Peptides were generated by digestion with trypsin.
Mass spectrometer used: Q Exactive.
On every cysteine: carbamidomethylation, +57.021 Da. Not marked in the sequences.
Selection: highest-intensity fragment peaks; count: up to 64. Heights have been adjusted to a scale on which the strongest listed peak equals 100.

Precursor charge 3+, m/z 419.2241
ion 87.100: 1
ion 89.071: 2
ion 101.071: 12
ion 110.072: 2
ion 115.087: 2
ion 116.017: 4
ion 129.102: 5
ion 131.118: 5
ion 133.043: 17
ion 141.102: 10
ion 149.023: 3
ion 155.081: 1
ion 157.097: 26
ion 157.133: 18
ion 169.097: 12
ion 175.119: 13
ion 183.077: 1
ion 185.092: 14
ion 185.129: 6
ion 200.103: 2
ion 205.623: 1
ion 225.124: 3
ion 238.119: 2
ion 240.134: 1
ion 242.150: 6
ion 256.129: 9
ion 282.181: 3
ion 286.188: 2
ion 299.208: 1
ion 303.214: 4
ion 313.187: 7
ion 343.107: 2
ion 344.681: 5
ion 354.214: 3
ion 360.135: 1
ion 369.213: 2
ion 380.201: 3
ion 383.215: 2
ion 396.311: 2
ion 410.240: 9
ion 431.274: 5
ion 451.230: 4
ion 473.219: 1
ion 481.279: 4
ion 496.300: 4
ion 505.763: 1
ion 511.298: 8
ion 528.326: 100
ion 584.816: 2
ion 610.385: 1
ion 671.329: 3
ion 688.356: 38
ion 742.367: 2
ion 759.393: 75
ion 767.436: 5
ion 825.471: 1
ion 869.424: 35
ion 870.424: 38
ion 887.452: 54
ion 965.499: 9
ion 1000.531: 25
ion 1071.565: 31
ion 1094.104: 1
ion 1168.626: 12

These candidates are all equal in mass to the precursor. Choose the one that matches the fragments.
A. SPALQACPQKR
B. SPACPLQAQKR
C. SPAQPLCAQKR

A
The b and y ions that match come to 16 for A, 9 for B and 9 for C.

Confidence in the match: 99%
Peaks accounted for: 528.326 (y4); 759.393 (y6); 887.452 (y7); 870.424 (y7-NH3); 688.356 (y5); 1071.565 (y9); 157.097 (a2); 1000.531 (y8); 157.133 (internal AL-CO); 133.043 (Imm-C(cam)); 185.092 (b2); 175.119 (y1); 101.071 (Imm-Q); 169.097 (internal PA); 1168.626 (y10); 141.102 (internal PA-CO); 256.129 (b3); 410.240 (internal PALQ); 511.298 (y4-NH3); 313.187 (internal ALQ); 242.150 (internal LQ); 185.129 (internal AL); 344.681 (y5++); 431.274 (y3); 481.279 (internal PALQA); 303.214 (y2); 380.201 (y6++); 671.329 (y5-NH3); 282.181 (internal PAL); 354.214 (internal PQK); 200.103 (internal QA); 238.119 (b3-H2O); 584.816 (y10++); 742.367 (y6-NH3); 369.213 (b4); 286.188 (y2-NH3); 360.135 (internal QAC); 473.219 (internal LQAC)